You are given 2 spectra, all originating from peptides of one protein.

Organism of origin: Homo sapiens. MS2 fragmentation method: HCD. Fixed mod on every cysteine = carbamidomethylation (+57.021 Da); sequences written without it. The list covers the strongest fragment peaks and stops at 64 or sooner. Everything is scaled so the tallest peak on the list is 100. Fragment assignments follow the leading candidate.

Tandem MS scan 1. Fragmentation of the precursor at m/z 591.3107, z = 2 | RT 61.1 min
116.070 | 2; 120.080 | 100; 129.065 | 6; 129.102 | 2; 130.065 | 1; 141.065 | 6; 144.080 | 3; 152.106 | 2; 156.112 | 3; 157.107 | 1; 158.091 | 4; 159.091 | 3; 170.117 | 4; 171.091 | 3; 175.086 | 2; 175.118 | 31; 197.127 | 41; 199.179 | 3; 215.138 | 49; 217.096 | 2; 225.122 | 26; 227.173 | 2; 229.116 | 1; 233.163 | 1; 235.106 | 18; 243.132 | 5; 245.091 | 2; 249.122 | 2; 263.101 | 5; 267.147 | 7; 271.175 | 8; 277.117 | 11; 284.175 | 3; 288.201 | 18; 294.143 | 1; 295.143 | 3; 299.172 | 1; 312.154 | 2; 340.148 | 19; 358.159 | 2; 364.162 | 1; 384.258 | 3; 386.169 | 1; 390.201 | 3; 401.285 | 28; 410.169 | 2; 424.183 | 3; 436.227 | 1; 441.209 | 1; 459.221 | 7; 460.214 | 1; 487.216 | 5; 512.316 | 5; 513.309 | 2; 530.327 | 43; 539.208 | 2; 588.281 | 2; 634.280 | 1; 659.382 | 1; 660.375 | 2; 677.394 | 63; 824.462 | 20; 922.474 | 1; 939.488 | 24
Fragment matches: 175.118 (y1), 288.201 (y2), 401.285 (y3), 530.327 (y4), 677.394 (y5), 824.462 (y6), 939.488 (y7), 243.132 (b2), 358.159 (b3), 157.107 (y1-H2O), 158.091 (y1-NH3), 271.175 (y2-NH3), 384.258 (y3-NH3), 512.316 (y4-H2O), 659.382 (y5-H2O), 225.122 (b2-H2O), 340.148 (b3-H2O), 487.216 (b4-H2O), 634.280 (b5-H2O), 215.138 (a2), 199.179 (int IL-CO), 227.173 (int IL), 229.116 (int LD), 235.106 (int DF-CO), 249.122 (int FE-CO), 263.101 (int DF), 267.147 (int FF-CO), 277.117 (int FE), 295.143 (int FF), 390.201 (int FEI), 410.169 (int DFF), 424.183 (int FFE), 539.208 (int DFFE), 120.080 (imm. F)
Plausible peptides:
  ELDFFEILR (very strong)

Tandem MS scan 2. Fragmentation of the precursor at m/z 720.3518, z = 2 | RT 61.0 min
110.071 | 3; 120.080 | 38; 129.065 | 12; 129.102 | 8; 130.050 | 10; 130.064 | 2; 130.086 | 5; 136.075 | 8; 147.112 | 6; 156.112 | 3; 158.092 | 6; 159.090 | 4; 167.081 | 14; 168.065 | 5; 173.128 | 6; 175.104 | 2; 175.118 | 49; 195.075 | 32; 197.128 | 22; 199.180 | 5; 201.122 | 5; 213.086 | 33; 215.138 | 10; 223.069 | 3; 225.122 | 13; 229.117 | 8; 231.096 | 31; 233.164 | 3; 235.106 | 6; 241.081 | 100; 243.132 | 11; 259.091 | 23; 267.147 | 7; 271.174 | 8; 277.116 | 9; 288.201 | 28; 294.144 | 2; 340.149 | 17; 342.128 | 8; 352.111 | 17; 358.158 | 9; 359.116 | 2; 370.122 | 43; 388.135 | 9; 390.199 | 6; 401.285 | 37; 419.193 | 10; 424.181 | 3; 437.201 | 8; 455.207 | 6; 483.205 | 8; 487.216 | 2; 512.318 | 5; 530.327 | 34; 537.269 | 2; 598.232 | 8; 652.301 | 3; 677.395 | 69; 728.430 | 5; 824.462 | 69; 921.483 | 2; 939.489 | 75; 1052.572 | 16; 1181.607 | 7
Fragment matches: 175.118 (y1), 288.201 (y2), 401.285 (y3), 530.327 (y4), 677.395 (y5), 824.462 (y6), 939.489 (y7), 1052.572 (y8), 1181.607 (y9), 259.091 (b2), 388.135 (b3), 158.092 (y1-NH3), 271.174 (y2-NH3), 512.318 (y4-H2O), 921.483 (y7-H2O), 241.081 (b2-H2O), 370.122 (b3-H2O), 483.205 (b4-H2O), 598.232 (b5-H2O), 231.096 (a2), 201.122 (int LD-CO), 215.138 (int EL-CO), 225.122 (int EL-H2O), 229.117 (int LD), 243.132 (int EL), 277.116 (int FE), 340.149 (int ELD-H2O), 358.158 (int ELD), 390.199 (int FEI), 537.269 (int FFEI), 120.080 (imm. F)
Plausible peptides:
  EEELDFFEILR (very strong)

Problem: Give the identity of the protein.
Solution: CCR4-NOT transcription complex subunit 7 (CNOT7, Q9UIV1).

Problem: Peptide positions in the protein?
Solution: EEELDFFEILR (176-186), ELDFFEILR (178-186).

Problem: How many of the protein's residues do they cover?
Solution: 11/285 residues (4%).